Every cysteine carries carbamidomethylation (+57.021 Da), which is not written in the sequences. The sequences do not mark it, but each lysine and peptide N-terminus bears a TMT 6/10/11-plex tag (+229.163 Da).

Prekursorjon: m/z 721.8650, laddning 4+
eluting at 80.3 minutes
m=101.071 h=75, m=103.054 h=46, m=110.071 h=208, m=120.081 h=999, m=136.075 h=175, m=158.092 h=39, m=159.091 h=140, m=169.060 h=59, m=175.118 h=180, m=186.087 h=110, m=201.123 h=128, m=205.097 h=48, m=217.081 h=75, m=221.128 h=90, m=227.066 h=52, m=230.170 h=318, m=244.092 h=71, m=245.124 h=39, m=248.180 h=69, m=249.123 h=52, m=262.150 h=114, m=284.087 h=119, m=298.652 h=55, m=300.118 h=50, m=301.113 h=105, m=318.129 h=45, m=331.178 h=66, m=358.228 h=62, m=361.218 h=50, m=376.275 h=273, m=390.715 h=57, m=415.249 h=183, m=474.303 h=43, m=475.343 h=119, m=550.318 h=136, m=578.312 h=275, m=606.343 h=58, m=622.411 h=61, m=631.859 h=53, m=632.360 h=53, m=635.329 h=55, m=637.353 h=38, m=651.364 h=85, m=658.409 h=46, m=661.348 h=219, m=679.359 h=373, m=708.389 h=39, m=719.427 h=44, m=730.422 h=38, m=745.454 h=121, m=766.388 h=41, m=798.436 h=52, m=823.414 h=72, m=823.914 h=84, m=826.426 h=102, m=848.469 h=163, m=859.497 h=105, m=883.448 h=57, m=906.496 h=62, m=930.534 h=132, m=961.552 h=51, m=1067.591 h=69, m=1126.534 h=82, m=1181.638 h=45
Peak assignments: y1 +R (175.12); y2 +S (262.15); y3 +V (361.22); y4 +L (474.30); y7 +GLT (745.45); y8 +N (859.50); y9 +A (930.53); y10 +H (1067.59); y11 +N (1181.64); y15²⁺ (823.41); b2 +GA (358.23); b3 +G (415.25); b4 +Y (578.31); b5 +T (679.36); b6 +F (826.43); b7 +G (883.45); b9 +QD (1126.53); y1-NH3 (158.09); y2-NH3 (245.12); b5-H2O (661.35); a4 (550.32); a5 (651.36); a6 (798.44); internal-GQ (186.09); internal-IS (201.12); internal-FG (205.10); internal-SE (217.08); internal-TF-CO (221.13); internal-QD (244.09); internal-TF (249.12); internal-SET-H2O (300.12); internal-GQD (301.11); internal-SET (318.13); Imm-Q (101.07); Imm-H (110.07); Imm-F (120.08); Imm-Y (136.08); intact tag (230.17); y15²⁺ iso1 (823.91)
Assignment: GAGYTFGQDISETFNHANGLTLVSR [very strong, 99%]
Chemical formula: C124[13C]4H195N34[15N]O41
Calculated mass: 2883.4354 Da
Precursor error: -1.6 ppm
Bond coverage: 17 of 24
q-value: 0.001
Measured neutral mass: 2883.431 Da

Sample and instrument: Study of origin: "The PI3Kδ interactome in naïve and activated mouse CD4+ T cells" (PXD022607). The origin of the sample is Mus musculus. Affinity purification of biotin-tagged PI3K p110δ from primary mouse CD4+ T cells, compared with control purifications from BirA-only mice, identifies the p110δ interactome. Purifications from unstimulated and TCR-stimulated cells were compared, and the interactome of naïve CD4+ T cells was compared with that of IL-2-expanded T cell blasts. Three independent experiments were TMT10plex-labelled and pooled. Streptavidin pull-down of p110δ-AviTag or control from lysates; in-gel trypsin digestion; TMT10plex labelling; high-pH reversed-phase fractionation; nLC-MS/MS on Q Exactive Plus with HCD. The sample: material: CD4+ T cell blasts; extract: streptavidin affinity purification; mixed: p110δ-AviTag vs control pull-down, unstimulated vs TCR-stimulated. Proteolytic enzyme: trypsin. How were the spectra acquired? On Q Exactive Plus, using HCD.